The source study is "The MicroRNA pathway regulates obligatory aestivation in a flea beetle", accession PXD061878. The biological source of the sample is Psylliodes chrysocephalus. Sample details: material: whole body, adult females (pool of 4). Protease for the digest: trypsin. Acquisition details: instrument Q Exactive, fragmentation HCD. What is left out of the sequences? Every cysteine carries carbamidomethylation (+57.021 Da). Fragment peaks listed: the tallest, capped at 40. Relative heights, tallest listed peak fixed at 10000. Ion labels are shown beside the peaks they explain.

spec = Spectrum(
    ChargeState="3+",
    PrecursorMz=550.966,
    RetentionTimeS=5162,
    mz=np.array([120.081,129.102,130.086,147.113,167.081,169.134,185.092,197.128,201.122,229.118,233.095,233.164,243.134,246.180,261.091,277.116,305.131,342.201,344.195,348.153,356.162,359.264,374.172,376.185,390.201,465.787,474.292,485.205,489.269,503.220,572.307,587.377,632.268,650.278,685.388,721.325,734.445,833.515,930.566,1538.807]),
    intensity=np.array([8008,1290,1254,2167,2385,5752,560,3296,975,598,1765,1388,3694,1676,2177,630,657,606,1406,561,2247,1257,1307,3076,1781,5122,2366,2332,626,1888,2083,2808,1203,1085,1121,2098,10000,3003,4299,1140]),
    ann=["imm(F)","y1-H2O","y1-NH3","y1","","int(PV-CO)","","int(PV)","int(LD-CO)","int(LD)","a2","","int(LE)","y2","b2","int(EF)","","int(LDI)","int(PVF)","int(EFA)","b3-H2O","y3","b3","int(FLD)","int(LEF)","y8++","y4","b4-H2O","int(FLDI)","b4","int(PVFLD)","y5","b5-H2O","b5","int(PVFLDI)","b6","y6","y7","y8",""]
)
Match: EMLEFAPVFLDIVK (confidence 0.99)
Chemical formula: C79H123N15O21S
Source protein: Neurochondrin-like protein (PSYICH_LOCUS10951, A0A9P0GHT7)
Residues: 97-110